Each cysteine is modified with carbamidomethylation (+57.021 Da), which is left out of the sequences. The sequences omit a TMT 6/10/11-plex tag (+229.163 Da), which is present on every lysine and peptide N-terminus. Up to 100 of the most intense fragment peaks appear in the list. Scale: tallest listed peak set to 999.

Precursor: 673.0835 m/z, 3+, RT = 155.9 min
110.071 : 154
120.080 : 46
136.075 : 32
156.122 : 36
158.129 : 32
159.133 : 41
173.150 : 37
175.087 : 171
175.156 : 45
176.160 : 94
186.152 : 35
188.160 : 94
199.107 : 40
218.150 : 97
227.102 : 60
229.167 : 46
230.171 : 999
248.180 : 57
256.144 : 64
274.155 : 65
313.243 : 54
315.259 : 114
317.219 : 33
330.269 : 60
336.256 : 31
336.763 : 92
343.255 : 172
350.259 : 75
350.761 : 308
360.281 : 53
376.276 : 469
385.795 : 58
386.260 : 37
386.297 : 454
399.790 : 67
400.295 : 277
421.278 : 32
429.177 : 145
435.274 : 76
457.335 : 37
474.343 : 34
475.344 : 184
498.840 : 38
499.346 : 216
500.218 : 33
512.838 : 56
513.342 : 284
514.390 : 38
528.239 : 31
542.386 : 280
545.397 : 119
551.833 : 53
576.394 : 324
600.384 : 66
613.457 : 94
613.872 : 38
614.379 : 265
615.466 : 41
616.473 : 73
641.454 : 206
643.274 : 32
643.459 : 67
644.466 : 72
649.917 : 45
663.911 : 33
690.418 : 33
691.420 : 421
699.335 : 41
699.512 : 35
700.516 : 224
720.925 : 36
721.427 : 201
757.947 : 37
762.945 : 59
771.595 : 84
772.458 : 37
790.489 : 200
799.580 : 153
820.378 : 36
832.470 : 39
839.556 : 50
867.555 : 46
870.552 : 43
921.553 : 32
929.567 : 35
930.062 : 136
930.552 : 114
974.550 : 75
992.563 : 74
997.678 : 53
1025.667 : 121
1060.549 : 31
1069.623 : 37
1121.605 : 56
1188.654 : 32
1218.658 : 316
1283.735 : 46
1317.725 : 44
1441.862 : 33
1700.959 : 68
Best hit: LKVPEW[+15.9949]VDTVK - 0.90
Modifications: oxidation on W6
Chemical formula: C86[13C]12H160N17[15N]3O24
Theoretical neutral mass: 2016.2228 Da
Mass error: +2.9 ppm
Intensity explained: 52%
Protein: Small ribosomal subunit protein eS19 (Rps19, Q9CZX8)
Position in protein: 28-38
Protein's organism: Mus musculus
Precursor neutral mass: 2016.229 Da
Stretches of unproven order: none
Ions assigned: 199.107 -> PE-CO internal | 227.102 -> PE internal | 230.171 -> tag ion | 315.259 -> a(1) | 343.255 -> b(1) | 350.761 -> b(2)++ | 376.276 -> y(1) | 400.295 -> b(3)++ | 429.177 -> PEW[+15.9949] internal | 457.335 -> y(2)-H2O | 475.344 -> y(2) | 513.342 -> b(5)++ | 576.394 -> y(3) | 614.379 -> b(6)++ | 643.274 -> PEW[+15.9949]VD internal | 663.911 -> b(7)++ | 691.420 -> y(4) | 700.516 -> b(2) | 721.427 -> b(8)++ | 762.945 -> b(9)-H2O++ | 790.489 -> y(5) | 799.580 -> b(3) | 974.550 -> y(6)-H2O | 992.563 -> y(6) | 1121.605 -> y(7) | 1218.658 -> y(8) | 1317.725 -> y(9)

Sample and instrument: Origin (species): Mus musculus. Digest: trypsin. MS/MS on LTQ Orbitrap Elite, fragmentation by HCD.